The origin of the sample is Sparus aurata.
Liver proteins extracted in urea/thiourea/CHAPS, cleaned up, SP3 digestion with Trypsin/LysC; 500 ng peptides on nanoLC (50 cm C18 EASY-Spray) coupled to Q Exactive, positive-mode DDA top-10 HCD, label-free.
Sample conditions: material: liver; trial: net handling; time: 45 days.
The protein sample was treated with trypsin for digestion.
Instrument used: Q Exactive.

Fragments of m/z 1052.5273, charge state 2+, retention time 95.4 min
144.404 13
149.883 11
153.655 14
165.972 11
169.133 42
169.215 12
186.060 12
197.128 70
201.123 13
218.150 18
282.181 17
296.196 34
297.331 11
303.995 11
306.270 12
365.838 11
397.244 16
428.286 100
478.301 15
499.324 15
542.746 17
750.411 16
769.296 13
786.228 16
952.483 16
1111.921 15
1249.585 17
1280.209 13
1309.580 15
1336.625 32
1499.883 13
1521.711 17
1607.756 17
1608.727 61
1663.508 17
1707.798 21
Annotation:
169.133 int. PV-CO
197.128 int. PV
201.123 b2
218.150 y2
282.181 int. LAP
296.196 int. PVV
397.244 b4
428.286 y4
478.301 b5-H2O
499.324 y5
750.411 b8-H2O
1249.585 y11
1336.625 y12
1521.711 y14
1608.727 y15
1707.798 y16
Proposed peptides: {"SLPVVSNASC(cam)TTN(deam)C(cam)LAPLAK": "85%", "anything else": "15%"}
Mods: carbamidomethylation on C10, deamidation on N13 and carbamidomethylation on C14; Formula: C88H150N24O31S2; Bond coverage: 9 of 19; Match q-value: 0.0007; Taxon: Sparus aurata; Stretches of unproven order: S1-L2, P3-V4, N7-A8, C10-L15, P17-L18, A19-K20